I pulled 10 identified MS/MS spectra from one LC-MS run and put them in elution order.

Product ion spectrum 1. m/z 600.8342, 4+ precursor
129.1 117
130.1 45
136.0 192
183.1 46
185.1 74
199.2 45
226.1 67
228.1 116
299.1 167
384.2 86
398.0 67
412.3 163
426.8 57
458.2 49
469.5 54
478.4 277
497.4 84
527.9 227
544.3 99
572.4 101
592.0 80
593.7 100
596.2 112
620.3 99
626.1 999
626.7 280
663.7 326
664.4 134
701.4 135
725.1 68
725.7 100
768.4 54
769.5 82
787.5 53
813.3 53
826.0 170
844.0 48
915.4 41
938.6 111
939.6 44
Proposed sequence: GGLALLPKDEQSHVGAAPALRGSR (confidence 0.99)
Molecular formula: C103H174N34O32
Fragment matches: 626.1: y18(3+) | 663.7: y19(3+) | 478.4: y10(2+) | 527.9: y11(2+) | 826.0: y16(2+) | 299.1: b4 | 412.3: b5 | 701.4: y20(3+) | 228.1: b3 | 596.2: y12(2+) or b12-18(2+) | 938.6: y18(2+) or y10-17 | 593.7: y17(3+) | 384.2: a5 | 725.1: y21(3+) | 398.0: y12(3+) | 768.4: y15(2+) | 787.5: b16(2+) | 458.2: y4-17

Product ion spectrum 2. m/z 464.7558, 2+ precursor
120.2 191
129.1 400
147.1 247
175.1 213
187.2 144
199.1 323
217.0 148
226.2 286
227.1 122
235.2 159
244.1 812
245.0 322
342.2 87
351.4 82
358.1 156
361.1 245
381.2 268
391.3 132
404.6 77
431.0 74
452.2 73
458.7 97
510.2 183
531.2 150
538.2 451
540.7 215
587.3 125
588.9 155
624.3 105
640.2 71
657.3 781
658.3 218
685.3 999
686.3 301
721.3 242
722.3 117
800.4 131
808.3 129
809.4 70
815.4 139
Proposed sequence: RFSFFPK (confidence 0.95)
Molecular formula: C47H65N11O9
Fragment matches: 685.3: b5 | 244.1: y2 | 538.2: y4 | 129.1: a1 | 686.3: b5 13C | 226.2: y2-18 | 147.1: y1 | 510.2: a4 | 391.3: y3 or b3

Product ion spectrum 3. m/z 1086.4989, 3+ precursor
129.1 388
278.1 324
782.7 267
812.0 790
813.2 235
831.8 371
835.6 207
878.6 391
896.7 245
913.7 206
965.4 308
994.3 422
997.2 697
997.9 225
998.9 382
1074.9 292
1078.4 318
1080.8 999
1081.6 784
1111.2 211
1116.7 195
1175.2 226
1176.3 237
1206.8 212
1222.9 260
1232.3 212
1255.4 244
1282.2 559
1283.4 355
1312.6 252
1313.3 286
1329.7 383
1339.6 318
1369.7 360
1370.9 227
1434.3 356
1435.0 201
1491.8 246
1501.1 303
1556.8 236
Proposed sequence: ASTPYNHHGSRDSGPPPSTVSEAEFEEIMK (confidence 0.90)
Molecular formula: C139H209N39O50S
Fragment matches: 1080.8: prec-18(3+) | 994.3: b28(3+) | 129.1: y1-18 | 831.8: b16(2+) | 1369.7: y25(2+) or b26(2+) | 1434.3: b27(2+) | 278.1: y2 | 965.4: b9 | 782.7: b15(2+) | 1312.6: y24(2+) | 913.7: y25(3+) or b26(3+)

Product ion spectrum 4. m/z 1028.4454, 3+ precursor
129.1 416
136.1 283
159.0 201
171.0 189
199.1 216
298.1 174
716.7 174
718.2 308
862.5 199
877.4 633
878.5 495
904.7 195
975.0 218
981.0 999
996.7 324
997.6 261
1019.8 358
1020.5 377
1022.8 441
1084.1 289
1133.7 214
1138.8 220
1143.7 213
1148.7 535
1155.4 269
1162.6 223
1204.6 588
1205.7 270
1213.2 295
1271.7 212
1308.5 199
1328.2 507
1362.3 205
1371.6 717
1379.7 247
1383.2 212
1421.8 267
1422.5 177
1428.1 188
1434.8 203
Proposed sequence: SGPTSDNEEEDDEEDGSYLHPSLFASKK (confidence 0.90)
Molecular formula: C129H191N33O55
Fragment matches: 877.4: y8 | 1148.7: y20(2+) | 1022.8: prec-18(3+) | 129.1: y1-18 | 1019.8: y18(2+) | 718.2: y13(2+) | 1213.2: y21(2+) | 1084.1: y19(2+) | 136.1: imm(Y) | 1421.8: y25(2+) | 1434.8: y13 | 904.7: y16(2+)

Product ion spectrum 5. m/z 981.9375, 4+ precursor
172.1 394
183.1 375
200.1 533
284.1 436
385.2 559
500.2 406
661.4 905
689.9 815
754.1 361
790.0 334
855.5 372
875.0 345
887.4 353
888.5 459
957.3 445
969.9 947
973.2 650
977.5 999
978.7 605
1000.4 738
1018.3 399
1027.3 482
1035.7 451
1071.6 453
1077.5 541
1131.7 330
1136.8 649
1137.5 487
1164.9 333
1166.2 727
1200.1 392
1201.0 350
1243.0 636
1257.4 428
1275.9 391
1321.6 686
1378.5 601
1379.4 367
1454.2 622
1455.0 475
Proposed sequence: QATESPAYGIPLKDGSEQTDEEAEGPFSDDEM[Oxidation]VTHK (confidence 0.90)
Molecular formula: C165H250N42O67S
Fragment matches: 977.5: prec-18(4+) | 969.9: y26(3+) | 661.4: y11(2+) | 689.9: y12(2+) | 1166.2: y32(3+) | 1321.6: y11 | 1136.8: y31(3+) | 1454.2: y26(2+) | 1378.5: y12 | 385.2: y3 | 1077.5: y9 | 200.1: b2 | 1027.3: y18(2+) | 284.1: y2 | 500.2: b5-17 | 172.1: a2 | 1379.4: y12 13C | 887.4: b9-18 | 790.0: y14(2+)

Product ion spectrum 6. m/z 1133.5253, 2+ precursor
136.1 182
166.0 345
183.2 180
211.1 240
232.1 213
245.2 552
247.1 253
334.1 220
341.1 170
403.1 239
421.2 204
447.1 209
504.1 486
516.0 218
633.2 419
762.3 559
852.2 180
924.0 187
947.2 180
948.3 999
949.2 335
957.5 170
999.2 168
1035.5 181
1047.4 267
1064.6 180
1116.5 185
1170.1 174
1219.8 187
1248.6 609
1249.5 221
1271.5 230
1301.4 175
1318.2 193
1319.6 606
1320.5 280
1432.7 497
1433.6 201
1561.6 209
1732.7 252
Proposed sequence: VM[Oxidation]SSIGNELANSVWEEGSQGR (confidence 0.99)
Molecular formula: C93H148N28O36S
Fragment matches: 948.3: y8 | 1248.6: y11 | 1319.6: y12 | 762.3: y7 | 1432.7: y13 | 504.1: y5 | 633.2: y6 | 949.2: y8 13C | 1320.5: y12 13C | 1047.4: y9 | 247.1: b2 | 1732.7: y16 | 403.1: b4-18 | 1249.5: y11 13C | 334.1: b3 | 232.1: y2 | 1561.6: y14 | 447.1: y4 | 421.2: b4 | 1433.6: y13 13C | 1116.5: y10-18 | 947.2: b9 | 1301.4: y12-18 or b13-17

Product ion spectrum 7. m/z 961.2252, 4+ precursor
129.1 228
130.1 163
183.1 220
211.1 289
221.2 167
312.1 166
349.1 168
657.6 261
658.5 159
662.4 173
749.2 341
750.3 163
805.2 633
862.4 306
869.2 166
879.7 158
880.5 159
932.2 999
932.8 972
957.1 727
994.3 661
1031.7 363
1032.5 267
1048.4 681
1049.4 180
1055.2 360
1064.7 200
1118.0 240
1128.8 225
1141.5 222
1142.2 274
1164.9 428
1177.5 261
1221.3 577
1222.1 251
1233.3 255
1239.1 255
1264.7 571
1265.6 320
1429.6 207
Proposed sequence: DLVTRLMEVEQDQRITAEEAISHEWISGNAASDK (confidence 0.90)
Molecular formula: C162H261N47O59S
Fragment matches: 932.2: b24(3+) | 1048.4: y10 | 994.3: b25(3+) | 805.2: y22(3+) | 1221.3: b21(2+) | 1264.7: y23(2+) or b22(2+) | 1164.9: b20(2+) | 749.2: y8 | 862.4: y9 | 657.6: y12(2+) or b11(2+) | 1177.5: y11 | 1118.0: b29(3+) | 129.1: y1-18 | 1128.8: b19(2+) | 1429.6: b12 | 1064.7: b18(2+) | 1049.4: y10 13C | 662.4: y7 | 349.1: y3 | 750.3: y8 13C

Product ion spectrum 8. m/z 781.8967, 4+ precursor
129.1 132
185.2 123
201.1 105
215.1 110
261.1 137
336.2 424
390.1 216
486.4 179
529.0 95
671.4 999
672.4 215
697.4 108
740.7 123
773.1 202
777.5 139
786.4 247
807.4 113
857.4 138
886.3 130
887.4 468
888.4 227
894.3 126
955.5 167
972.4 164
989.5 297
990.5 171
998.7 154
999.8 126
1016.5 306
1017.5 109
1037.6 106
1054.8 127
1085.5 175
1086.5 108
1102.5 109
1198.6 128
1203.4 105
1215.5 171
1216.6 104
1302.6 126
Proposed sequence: QTFERLVDIICDKMSESLETDPAITAAK (confidence 0.90)
Molecular formula: C134H222N34O47S2
Fragment matches: 671.4: y7 | 887.4: y9 | 336.2: y7(2+) | 1016.5: y10 | 989.5: b8 | 786.4: y8 | 888.4: y9 13C | 390.1: y4 | 672.4: y7 13C | 1085.5: b9-17 | 990.5: b8 13C | 1215.5: b10 | 955.5: y18(2+) | 972.4: b8-17 | 998.7: b17(2+) | 777.5: prec-18(4+) | 857.4: b7-17 | 129.1: y1-18 | 1198.6: y12-18 or b10-17 | 1054.8: b18(2+) | 1302.6: b23-18(2+) | 1102.5: b9 | 1017.5: y10 13C | 1086.5: b9-17 13C | 201.1: y2-17 | 1216.6: y12

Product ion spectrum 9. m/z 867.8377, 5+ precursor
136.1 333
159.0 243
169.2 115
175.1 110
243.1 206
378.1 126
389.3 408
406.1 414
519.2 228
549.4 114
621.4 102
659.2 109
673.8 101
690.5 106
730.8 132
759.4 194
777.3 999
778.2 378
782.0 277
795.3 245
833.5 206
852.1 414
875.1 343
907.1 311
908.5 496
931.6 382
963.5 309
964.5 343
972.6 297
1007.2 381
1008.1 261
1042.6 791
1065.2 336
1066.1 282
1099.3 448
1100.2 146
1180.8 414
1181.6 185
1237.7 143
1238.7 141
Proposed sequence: QGPSPVSPNALDRTAAWLLTMNAQLLEDEGLGPDPPHRDR (confidence 0.90)
Molecular formula: C187H296N56O61S
Fragment matches: 777.3: y6 | 908.5: y16(2+) | 1180.8: y21(2+) | 852.1: y15(2+) | 389.3: y6(2+) | 931.6: b18(2+) | 778.2: y6 13C | 875.1: b17(2+) | 1065.2: y19(2+) | 782.0: b16(2+) or y21-18(3+) | 795.3: y14(2+) | 159.0: imm(W) | 759.4: y6-18 | 1237.7: y22(2+) | 730.8: y13(2+) | 169.2: b2-17 | 175.1: y1 | 673.8: y12(2+)

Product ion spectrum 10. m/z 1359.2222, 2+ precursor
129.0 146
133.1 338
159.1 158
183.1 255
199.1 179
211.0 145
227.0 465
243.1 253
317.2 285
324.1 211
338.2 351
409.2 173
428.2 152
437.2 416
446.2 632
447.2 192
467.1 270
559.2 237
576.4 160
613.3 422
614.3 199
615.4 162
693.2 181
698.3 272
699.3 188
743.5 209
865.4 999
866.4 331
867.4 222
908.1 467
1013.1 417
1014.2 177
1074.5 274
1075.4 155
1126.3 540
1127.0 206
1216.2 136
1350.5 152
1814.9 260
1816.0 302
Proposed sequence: [Gln->pyro-Glu]-QLLEPEPIPLSKEADSWEIIEGLK (confidence 0.90)
Molecular formula: C125H197N27O40
Fragment matches: 446.2: y4 | 1126.3: y20(2+) | 908.1: y16(2+) | 1013.1: y18(2+) | 338.2: b3 | 1816.0: y16 13C | 317.2: y3 | 1074.5: y9 | 467.1: b4 | 1814.9: y16 | 243.1: y2-17 | 559.2: y5 | 447.2: y4 13C | 693.2: b6 | 159.1: imm(W) | 1075.4: y9 13C | 428.2: y4-18 | 129.0: y1-18

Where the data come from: Origin (species): Mus musculus. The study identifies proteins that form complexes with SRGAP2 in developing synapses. The sample: strain: Swiss; material: brain synaptic membrane fraction; time: postnatal day 15; extract: co-immunoprecipitation, on-bead tryptic digest. The protease used was trypsin. Fragment spectra were generated by HCD and measured on Orbitrap Fusion. Expect fragment mass errors of up to 0.5 m/z.